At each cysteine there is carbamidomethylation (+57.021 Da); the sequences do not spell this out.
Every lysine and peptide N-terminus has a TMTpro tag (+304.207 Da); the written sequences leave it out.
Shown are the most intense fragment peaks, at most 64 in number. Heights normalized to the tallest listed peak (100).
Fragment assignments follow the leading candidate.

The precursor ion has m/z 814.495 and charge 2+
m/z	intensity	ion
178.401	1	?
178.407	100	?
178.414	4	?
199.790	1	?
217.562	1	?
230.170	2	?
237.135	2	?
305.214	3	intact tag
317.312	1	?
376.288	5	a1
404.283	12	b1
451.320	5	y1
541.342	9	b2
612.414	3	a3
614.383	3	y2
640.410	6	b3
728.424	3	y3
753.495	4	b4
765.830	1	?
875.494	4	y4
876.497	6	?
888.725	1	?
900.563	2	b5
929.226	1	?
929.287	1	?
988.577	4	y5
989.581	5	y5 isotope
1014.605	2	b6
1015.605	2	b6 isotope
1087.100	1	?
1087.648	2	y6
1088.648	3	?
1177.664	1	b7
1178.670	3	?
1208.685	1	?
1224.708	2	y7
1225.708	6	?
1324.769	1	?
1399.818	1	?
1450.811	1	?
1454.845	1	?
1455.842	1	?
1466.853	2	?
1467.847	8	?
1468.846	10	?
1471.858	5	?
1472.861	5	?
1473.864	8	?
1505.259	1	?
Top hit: VHVIFNYK (99%)
Modified residues: only the fixed ones
Monoisotopic mass: 1626.9743 Da
Bond coverage: 7 of 7
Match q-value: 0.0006
Protein's organism: Homo sapiens
Measured neutral mass: 1626.975 Da

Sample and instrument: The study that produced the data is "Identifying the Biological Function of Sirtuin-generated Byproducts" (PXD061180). The sample derives from Homo sapiens. The protease here was trypsin. Note that the data were acquired on Orbitrap Fusion Lumos with HCD fragmentation.